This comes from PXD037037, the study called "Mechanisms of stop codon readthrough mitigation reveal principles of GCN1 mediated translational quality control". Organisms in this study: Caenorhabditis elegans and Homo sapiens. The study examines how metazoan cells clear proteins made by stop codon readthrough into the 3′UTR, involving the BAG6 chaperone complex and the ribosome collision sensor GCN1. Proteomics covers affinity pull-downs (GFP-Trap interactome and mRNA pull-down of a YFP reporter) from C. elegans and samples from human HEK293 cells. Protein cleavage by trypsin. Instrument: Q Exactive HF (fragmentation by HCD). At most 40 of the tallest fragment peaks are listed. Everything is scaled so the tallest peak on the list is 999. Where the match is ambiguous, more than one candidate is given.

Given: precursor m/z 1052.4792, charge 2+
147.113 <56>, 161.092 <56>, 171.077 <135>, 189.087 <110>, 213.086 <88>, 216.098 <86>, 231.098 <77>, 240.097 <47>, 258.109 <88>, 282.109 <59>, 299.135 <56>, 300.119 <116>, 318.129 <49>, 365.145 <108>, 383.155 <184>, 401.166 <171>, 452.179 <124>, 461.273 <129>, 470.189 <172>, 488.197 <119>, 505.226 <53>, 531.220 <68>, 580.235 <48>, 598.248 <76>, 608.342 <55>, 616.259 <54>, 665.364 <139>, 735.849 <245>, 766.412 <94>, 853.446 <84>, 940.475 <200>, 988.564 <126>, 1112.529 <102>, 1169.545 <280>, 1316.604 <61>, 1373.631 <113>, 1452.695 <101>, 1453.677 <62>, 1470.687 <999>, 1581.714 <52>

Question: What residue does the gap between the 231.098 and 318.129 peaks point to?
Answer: The interval measures 87.031 and matches serine (S), residue mass 87.032.

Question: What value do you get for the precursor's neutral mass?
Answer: 2102.944 Da, which is the difference m/z − 1.00728 multiplied by 2.

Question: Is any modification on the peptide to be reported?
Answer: None to report.

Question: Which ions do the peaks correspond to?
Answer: 147.113 y1+ | 461.273 y5+ | 608.342 y6+ | 665.364 y7+ | 766.412 y8+ | 853.446 y9+ | 940.475 y10+ | 1112.529 y12+ | 1169.545 y13+ | 1316.604 y14+ | 1373.631 y15+ | 1470.687 y16+ | 735.849 y16++ | 231.098 b2+ | 318.129 b3+ | 1581.714 y17-NH3+ | 213.086 b2-H2O+ | 300.119 b3-H2O+ | 401.166 b4-H2O+ | 488.197 b5-H2O+ | 616.259 b6-H2O+ | 161.092 internal-TS-CO | 171.077 internal-TS-H2O | 189.087 internal-TS | 216.098 internal-SQ | 531.220 internal-PGFGGD

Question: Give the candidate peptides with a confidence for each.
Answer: ETSTSQPGFGGDSSTGFGSGLK - firm, 99%

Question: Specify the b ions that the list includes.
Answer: b2 and b3.

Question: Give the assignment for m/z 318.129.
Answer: Identity of m/z 318.129: b3+ - the first 3 residues (ETS), charge 1+.

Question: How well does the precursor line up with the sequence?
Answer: m/z (calc) = 1052.4769; error = +2.2 ppm.

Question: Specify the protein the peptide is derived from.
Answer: ATP-dependent RNA helicase glh-4 (glh-4, O76743, Caenorhabditis elegans), residues 252 to 273.